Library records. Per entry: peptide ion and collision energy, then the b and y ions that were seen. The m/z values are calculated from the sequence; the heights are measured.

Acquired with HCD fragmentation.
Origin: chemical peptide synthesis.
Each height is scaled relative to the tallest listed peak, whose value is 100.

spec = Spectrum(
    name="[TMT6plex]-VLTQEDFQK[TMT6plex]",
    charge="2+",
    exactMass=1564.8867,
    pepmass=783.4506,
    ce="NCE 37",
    ions=[(329.239, 100, "b1"), (651.403, 66, "y3"), (915.498, 57, "b6"), (442.323, 54, "b2"), (376.276, 48, "y1"), (1237.663, 33, "y8"), (543.370, 29, "b3"), (1124.578, 29, "y7"), (766.430, 25, "y4"), (504.334, 22, "y2"), (895.472, 19, "y5"), (800.472, 18, "b5"), (671.429, 17, "b4"), (1023.531, 14, "y6"), (1062.567, 13, "b7"), (1190.625, 12, "b8")]
)

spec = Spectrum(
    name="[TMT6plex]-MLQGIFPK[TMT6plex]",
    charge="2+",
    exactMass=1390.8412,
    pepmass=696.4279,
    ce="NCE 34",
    ions=[(473.328, 100, "y2"), (361.211, 47, "b1"), (620.397, 45, "y3"), (772.459, 37, "b5"), (474.295, 32, "b2"), (602.353, 32, "b3"), (919.527, 32, "b6"), (790.502, 27, "y5"), (659.375, 22, "b4"), (376.276, 13, "y1"), (918.561, 13, "y6"), (1031.645, 13, "y7"), (733.481, 6, "y4")]
)

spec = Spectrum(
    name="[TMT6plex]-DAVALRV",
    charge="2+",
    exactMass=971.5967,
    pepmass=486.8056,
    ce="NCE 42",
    ions=[(586.340, 100, "b4"), (515.303, 64, "b3"), (628.414, 42, "y6"), (416.234, 40, "b2"), (345.197, 30, "b1"), (699.424, 22, "b5"), (428.266, 12, "b6 2+"), (458.309, 10, "y4"), (118.086, 6, "y1"), (274.187, 6, "y2"), (387.271, 5, "y3"), (557.377, 4, "y5")]
)

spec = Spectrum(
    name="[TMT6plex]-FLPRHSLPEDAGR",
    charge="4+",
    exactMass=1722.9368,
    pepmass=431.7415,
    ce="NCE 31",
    ions=[(484.287, 100, "b6 2+"), (540.829, 94, "b7 2+"), (418.204, 72, "y4"), (322.654, 71, "y6 2+"), (303.178, 57, "y3"), (547.247, 56, "y5"), (644.300, 50, "y6"), (440.771, 28, "b5 2+"), (175.119, 19, "y1"), (372.242, 17, "b4 2+"), (232.140, 11, "y2"), (490.323, 11, "b2"), (323.194, 8, "b6 3+"), (377.239, 8, "b1"), (294.183, 6, "b5 3+"), (711.391, 5, "b10 2+"), (743.477, 5, "b4"), (653.877, 4, "b9 2+"), (360.889, 2, "b7 3+"), (393.240, 2, "b8 3+"), (967.568, 2, "b6")]
)

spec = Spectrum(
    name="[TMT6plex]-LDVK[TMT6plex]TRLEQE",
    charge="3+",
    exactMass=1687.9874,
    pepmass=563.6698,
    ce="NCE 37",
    ions=[(616.364, 100, "y8 2+"), (458.281, 81, "b2"), (457.807, 54, "b4 2+"), (673.878, 27, "y9 2+"), (508.331, 16, "b5 2+"), (343.254, 14, "b1"), (148.060, 13, "y1"), (707.445, 13, "b8 2+"), (557.350, 10, "b3"), (775.394, 9, "y6"), (276.119, 6, "y2"), (566.830, 6, "y7 2+"), (586.382, 6, "b6 2+"), (771.474, 6, "b9 2+")]
)

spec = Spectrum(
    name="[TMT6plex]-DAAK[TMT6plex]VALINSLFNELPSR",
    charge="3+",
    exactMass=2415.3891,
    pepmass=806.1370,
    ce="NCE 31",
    ions=[(564.363, 100, "b7 2+"), (620.905, 79, "b8 2+"), (507.821, 77, "b6 2+"), (973.062, 73, "b14 2+"), (472.288, 62, "y4"), (1176.601, 56, "y10"), (677.927, 49, "b9 2+"), (721.443, 45, "b10 2+"), (777.985, 37, "b11 2+"), (1029.604, 37, "b15 2+"), (862.442, 36, "y7"), (359.204, 35, "y3"), (1289.685, 32, "y11"), (1062.558, 26, "y9"), (851.519, 23, "b12 2+"), (715.373, 20, "y6"), (908.540, 19, "b13 2+"), (1036.607, 18, "y17 2+"), (1402.769, 18, "y12"), (422.768, 16, "b4 2+"), (975.526, 16, "y8"), (345.197, 15, "b1"), (1473.806, 14, "y13"), (175.119, 13, "y1"), (1121.646, 12, "b17 2+"), (601.330, 7, "y5"), (1001.088, 7, "y16 2+"), (1127.719, 7, "b7"), (965.570, 6, "y15 2+"), (416.234, 5, "b2"), (1014.635, 5, "b6"), (1240.803, 5, "b8"), (1572.874, 5, "y14"), (487.271, 4, "b3"), (943.598, 4, "b5"), (262.151, 2, "y2"), (1441.878, 2, "b10")]
)

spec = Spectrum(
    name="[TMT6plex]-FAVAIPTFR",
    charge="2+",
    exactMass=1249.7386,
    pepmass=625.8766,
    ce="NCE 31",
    ions=[(731.465, 100, "b5"), (618.381, 95, "b4"), (874.515, 60, "y8"), (803.477, 31, "y7"), (175.119, 30, "y1"), (377.239, 30, "b1"), (547.344, 30, "b3"), (704.409, 30, "y6"), (448.276, 27, "b2"), (520.288, 23, "y4"), (929.566, 13, "b7"), (633.372, 11, "y5"), (1076.634, 8, "b8"), (322.187, 5, "y2")]
)

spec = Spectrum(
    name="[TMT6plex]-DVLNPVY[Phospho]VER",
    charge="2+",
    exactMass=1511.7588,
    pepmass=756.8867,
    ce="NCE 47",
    ions=[(345.197, 100, "b1"), (671.393, 56, "b4"), (175.119, 55, "y1"), (444.266, 45, "b2"), (557.350, 29, "b3"), (304.162, 10, "y2"), (842.381, 10, "y6"), (403.230, 8, "y3"), (646.260, 4, "y4"), (768.445, 4, "b5"), (867.514, 3, "b6"), (956.424, 2, "y7"), (1069.508, 2, "y8"), (1168.576, 2, "y9")]
)

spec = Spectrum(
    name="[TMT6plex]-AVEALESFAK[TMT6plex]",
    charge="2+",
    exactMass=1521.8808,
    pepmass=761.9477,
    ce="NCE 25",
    ions=[(681.413, 100, "y4"), (529.318, 99, "b3"), (713.440, 89, "b5"), (842.482, 78, "b6"), (376.276, 76, "y1"), (810.456, 76, "y5"), (400.276, 70, "b2"), (600.355, 66, "b4"), (301.207, 60, "b1"), (447.313, 53, "y2"), (923.540, 51, "y6"), (994.577, 51, "y7"), (594.381, 50, "y3"), (1222.688, 31, "y9"), (1123.620, 28, "y8"), (929.514, 27, "b7"), (1147.620, 27, "b9")]
)

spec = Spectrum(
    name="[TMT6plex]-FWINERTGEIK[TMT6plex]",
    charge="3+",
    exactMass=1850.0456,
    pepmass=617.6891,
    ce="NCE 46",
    ions=[(377.239, 100, "b1"), (563.318, 93, "b2"), (376.276, 90, "y1"), (489.360, 44, "y2"), (676.402, 44, "b3"), (675.424, 35, "y4"), (776.472, 34, "y5"), (790.445, 26, "b4"), (466.790, 21, "y6 2+"), (919.488, 17, "b5"), (618.402, 10, "y3"), (681.854, 9, "b9 2+"), (737.914, 8, "y10 2+"), (588.333, 5, "y8 2+"), (538.298, 4, "b6 2+"), (644.875, 4, "y9 2+"), (1175.658, 3, "y8"), (245.184, 1, "y2 2+")]
)

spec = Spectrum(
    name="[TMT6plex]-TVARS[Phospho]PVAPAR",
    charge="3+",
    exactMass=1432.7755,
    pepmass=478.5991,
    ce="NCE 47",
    ions=[(175.119, 100, "y1"), (430.286, 59, "b2"), (610.367, 57, "y6"), (329.216, 51, "b4 2+"), (331.218, 50, "b1"), (414.246, 45, "y4"), (501.323, 43, "b3"), (343.209, 37, "y3"), (513.314, 20, "y5"), (257.161, 5, "y5 2+"), (412.715, 5, "b5 2+"), (246.156, 4, "y2"), (172.108, 3, "y3 2+"), (510.776, 3, "b7 2+"), (305.687, 2, "y6 2+"), (546.294, 2, "b8 2+")]
)

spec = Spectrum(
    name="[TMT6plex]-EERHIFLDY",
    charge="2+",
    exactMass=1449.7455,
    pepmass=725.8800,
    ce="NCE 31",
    ions=[(635.343, 100, "b8 2+"), (644.357, 76, "b3"), (521.288, 23, "b6 2+"), (577.830, 20, "b7 2+"), (447.753, 10, "b5 2+"), (391.211, 9, "b4 2+"), (1092.547, 7, "y8"), (297.108, 5, "y2"), (182.081, 4, "y1"), (359.213, 4, "b1"), (488.255, 4, "b2"), (963.505, 4, "y7"), (807.404, 3, "y6"), (894.500, 3, "b5"), (1041.568, 3, "b6"), (781.415, 2, "b4")]
)

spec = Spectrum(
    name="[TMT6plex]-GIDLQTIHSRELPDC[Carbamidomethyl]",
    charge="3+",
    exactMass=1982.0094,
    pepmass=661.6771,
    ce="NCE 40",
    ions=[(515.303, 100, "b3"), (628.387, 32, "b4"), (391.128, 24, "y3"), (179.048, 23, "y1"), (756.445, 23, "b5"), (1013.447, 15, "y8"), (294.075, 14, "y2"), (740.409, 13, "b11 2+"), (876.388, 13, "y7"), (857.493, 12, "b6"), (400.276, 10, "b2"), (675.888, 7, "b10 2+"), (287.192, 5, "b1"), (507.227, 4, "y8 2+"), (970.577, 4, "b7"), (1126.531, 4, "y9"), (789.356, 3, "y6"), (796.952, 3, "b12 2+"), (1227.579, 3, "y10"), (504.212, 2, "y4"), (554.322, 2, "b8 2+"), (902.991, 2, "b14 2+"), (597.838, 1, "b9 2+")]
)

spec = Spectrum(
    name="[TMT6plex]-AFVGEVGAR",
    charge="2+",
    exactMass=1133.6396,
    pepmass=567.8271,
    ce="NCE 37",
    ions=[(733.408, 100, "b5"), (175.119, 59, "y1"), (402.246, 53, "y4"), (834.447, 41, "y8"), (301.207, 39, "b1"), (448.276, 38, "b2"), (889.498, 30, "b7"), (547.344, 27, "b3"), (604.366, 26, "b4"), (588.310, 22, "y6"), (687.378, 21, "y7"), (832.477, 21, "b6"), (960.535, 17, "b8"), (303.178, 7, "y3"), (246.156, 4, "y2"), (531.289, 2, "y5")]
)